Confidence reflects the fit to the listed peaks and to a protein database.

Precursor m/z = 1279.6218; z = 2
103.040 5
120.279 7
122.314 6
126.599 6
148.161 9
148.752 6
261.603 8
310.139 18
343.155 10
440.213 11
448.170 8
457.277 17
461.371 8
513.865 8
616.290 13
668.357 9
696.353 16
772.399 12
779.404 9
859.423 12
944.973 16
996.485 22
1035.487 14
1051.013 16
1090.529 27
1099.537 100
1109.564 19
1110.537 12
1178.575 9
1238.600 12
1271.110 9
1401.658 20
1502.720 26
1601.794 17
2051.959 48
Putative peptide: TTGTPPDSSLVTYELHSRPEQDK [99%]
Modifications: none; Chemical formula: C109H172N30O41; Observed mass: 2557.229 Da
Explained peaks:
int. PPD 310.139
b4-H2O 343.155
b5-H2O 440.213
y5 616.290
y6 772.399
y7 859.423
y16^2 944.973
y8 996.485
y18^2 1051.013
y19-H2O^2 1090.529
y19^2 1099.537
y9 1109.564
y21^2 1178.575
y10 1238.600
parent-NH3^2 1271.110
y11 1401.658
y12 1502.720
y13 1601.794

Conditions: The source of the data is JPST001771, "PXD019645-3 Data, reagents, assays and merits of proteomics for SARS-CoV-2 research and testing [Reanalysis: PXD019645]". The study provides deep proteomes of cell line models used in SARS-CoV-2 research (Calu-3, Caco-2, ACE2-transfected A549, Vero E6) and follows proteome changes upon SARS-CoV-2 infection of Vero E6 cells. It also builds spectral libraries for DIA and PRM assays of viral proteins. Recorded for this sample: material: cells. Protein digestion was performed with trypsin. These spectra were measured on Orbitrap Fusion Lumos.